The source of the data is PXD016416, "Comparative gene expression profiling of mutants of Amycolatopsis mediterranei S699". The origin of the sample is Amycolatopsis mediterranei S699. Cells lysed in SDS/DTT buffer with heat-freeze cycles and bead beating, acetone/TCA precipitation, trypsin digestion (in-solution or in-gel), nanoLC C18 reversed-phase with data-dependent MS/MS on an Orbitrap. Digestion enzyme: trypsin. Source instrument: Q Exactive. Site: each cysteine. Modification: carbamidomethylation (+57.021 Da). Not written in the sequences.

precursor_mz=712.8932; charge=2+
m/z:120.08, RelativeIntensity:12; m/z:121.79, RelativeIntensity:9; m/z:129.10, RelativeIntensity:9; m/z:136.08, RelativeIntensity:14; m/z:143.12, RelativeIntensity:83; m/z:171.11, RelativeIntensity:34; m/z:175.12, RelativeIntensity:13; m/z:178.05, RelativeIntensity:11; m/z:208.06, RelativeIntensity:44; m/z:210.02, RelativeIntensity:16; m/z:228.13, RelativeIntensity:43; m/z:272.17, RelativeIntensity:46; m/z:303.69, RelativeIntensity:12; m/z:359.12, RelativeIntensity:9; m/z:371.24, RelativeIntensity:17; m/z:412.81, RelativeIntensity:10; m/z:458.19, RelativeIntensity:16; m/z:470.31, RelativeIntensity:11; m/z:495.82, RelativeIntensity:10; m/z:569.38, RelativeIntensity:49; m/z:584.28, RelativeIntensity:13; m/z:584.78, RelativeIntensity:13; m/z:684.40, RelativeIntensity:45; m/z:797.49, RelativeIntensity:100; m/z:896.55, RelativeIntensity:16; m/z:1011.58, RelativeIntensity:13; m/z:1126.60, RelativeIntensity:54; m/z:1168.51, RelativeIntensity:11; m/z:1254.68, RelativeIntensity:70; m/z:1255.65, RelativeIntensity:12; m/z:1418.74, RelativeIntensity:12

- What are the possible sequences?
  AVGADDVIDVVVPR
P(correct): 0.99

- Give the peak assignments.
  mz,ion
143.12,a2
171.11,b2
175.12,y1
228.13,b3
272.17,y2
371.24,y3
470.31,y4
569.38,y5
684.40,y6
797.49,y7
896.55,y8
1011.58,y9
1126.60,y10
1254.68,y12